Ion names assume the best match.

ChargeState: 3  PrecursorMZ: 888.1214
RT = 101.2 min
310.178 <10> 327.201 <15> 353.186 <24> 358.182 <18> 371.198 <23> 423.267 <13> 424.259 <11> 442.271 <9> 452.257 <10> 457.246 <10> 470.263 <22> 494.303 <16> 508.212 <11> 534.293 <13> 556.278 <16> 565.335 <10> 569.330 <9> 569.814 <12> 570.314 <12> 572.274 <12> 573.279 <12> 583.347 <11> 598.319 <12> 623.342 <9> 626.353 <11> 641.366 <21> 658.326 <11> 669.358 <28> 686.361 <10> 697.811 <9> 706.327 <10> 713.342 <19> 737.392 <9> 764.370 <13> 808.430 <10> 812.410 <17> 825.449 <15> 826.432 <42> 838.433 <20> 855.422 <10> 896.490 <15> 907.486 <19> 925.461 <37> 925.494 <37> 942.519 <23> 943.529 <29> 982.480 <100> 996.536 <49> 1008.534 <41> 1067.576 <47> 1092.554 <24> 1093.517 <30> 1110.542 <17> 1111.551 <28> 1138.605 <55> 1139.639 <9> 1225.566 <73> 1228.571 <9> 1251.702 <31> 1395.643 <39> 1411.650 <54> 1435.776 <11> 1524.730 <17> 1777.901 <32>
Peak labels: 310.178 is y2; 423.267 is y3; 494.303 is y4; 623.342 is y5; 737.392 is y6; 838.433 is y7; 925.461 is y8; 982.480 is y9; 1110.542 is y10; 1225.566 is y11; 1411.650 is y12; 706.327 is y12²⁺; 1524.730 is y13; 371.198 is b4; 470.263 is b5; 583.347 is b6; 826.432 is b8; 925.494 is b9; 996.536 is b10; 1067.576 is b11; 1138.605 is b12; 1251.702 is b13; 1093.517 is y10-NH3; 697.811 is y12-NH3²⁺; 353.186 is b4-H2O; 452.257 is b5-H2O; 565.335 is b6-H2O; 808.430 is b8-H2O; 907.486 is b9-H2O; 442.271 is a5; 327.201 is AAAL internal
Best candidate: ELGAVIDQVAAALWDQGSTNEALYK
Match confidence: high
PTMs: none; Calculated monoisotopic mass: 2661.3286 Da; Share of listed intensity explained: 60%; Bonds covered: 19 of 24; Source protein: Atlastin-1 (ATL1, Q8WXF7); Protein's organism: Homo sapiens; Residues the ladder does not order: E1-A4, D7-Q8, Y24-K25

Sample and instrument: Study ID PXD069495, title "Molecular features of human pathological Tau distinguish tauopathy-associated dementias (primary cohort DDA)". The sample was obtained from Homo sapiens. Sample conditions: material: cerebral cortex; clinical group: Alzheimer disease; extract: sarkosyl-insoluble fraction. The digestion used trypsin. The instrument in this experiment was timsTOF Pro.